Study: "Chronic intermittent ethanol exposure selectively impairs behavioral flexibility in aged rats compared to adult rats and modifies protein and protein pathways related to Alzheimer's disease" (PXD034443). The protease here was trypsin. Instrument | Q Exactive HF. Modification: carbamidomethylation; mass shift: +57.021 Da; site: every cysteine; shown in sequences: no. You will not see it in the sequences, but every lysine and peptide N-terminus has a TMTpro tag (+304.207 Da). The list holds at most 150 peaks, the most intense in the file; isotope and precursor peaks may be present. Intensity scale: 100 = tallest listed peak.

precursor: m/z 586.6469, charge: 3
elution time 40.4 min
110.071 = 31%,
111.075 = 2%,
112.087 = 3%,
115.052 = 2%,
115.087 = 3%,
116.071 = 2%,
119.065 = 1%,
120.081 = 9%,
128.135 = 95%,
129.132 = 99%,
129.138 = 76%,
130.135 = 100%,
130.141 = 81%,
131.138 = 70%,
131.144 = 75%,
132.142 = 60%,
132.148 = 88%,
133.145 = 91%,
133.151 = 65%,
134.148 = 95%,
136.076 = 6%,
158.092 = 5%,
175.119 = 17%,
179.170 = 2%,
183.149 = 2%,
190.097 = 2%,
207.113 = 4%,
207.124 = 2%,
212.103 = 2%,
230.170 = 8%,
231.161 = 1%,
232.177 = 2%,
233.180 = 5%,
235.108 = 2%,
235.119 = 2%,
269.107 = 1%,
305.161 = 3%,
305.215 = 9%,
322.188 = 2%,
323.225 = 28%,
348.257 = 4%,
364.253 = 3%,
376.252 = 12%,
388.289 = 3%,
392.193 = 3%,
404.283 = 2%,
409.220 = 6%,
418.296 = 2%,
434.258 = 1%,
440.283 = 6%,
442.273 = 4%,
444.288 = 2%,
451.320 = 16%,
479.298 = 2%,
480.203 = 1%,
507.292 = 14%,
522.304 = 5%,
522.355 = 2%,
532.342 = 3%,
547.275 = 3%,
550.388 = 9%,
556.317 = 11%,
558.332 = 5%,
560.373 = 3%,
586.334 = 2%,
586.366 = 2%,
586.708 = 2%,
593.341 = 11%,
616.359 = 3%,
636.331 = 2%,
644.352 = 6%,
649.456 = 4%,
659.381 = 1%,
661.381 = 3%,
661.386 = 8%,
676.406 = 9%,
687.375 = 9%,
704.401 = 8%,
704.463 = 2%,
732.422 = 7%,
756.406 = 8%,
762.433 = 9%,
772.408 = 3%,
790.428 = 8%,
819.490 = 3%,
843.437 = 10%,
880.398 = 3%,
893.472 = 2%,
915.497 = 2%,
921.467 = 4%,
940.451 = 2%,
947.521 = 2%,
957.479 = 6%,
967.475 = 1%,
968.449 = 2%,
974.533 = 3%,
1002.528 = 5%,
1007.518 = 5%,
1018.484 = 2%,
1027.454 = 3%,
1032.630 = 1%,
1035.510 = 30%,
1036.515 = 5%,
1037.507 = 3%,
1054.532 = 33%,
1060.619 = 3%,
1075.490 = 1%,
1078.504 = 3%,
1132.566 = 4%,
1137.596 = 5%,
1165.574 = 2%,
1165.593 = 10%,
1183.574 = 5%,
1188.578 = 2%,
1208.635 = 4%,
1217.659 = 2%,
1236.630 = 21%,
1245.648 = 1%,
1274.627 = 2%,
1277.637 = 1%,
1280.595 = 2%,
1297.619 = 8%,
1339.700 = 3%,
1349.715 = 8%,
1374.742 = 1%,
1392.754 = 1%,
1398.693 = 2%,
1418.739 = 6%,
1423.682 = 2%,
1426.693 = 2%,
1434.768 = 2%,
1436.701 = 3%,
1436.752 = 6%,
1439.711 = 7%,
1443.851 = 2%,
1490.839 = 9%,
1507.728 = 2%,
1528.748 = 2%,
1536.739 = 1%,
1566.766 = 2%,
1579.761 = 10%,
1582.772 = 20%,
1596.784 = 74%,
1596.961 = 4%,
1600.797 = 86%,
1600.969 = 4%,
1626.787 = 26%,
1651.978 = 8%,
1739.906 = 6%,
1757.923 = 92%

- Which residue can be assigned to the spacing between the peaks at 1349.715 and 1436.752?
  The gap is 87.037, which matches serine (S), residue mass 87.032.

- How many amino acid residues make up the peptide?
  Residue count: 12.

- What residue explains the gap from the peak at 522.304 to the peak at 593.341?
  The difference is 71.037, which corresponds to alanine (A), residue mass 71.037.

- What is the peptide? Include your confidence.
  1. RNEPNSYAISFR: 99%

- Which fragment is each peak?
  - 112.087: immonium R-NH3
- 120.081: immonium F
- 128.135: reporter
- 129.132: reporter
- 129.138: reporter
- 130.135: reporter
- 130.141: reporter
- 131.138: reporter
- 131.144: reporter
- 132.142: reporter
- 132.148: reporter
- 133.145: reporter
- 133.151: reporter
- 134.148: reporter
- 136.076: immonium Y
- 158.092: y1-NH3
- 175.119: y1
- 231.161: b1++
- 305.161: y2-NH3
- 305.215: tag ion
- 322.188: y2
- 392.193: y3-NH3
- 409.220: y3
- 522.304: y4
- 558.332: b2-NH3
- 593.341: y5
- 676.406: a3
- 687.375: b3-NH3
- 704.401: b3
- 756.406: y6
- 843.437: y7
- 915.497: b5
- 940.451: y8-NH3
- 957.479: y8
- 974.533: a6
- 1002.528: b6
- 1054.532: y9
- 1137.596: a7
- 1165.574: y10-H2O
- 1165.593: b7
- 1183.574: y10
- 1208.635: a8
- 1236.630: b8
- 1280.595: y11-NH3
- 1297.619: y11
- 1349.715: b9
- 1418.739: b10-H2O
- 1436.752: b10
- 1757.923: p

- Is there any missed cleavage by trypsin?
  The number of missed sites is 1: after R1.

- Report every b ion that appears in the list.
  b1, b3, b5, b6, b7, b8, b9 and b10.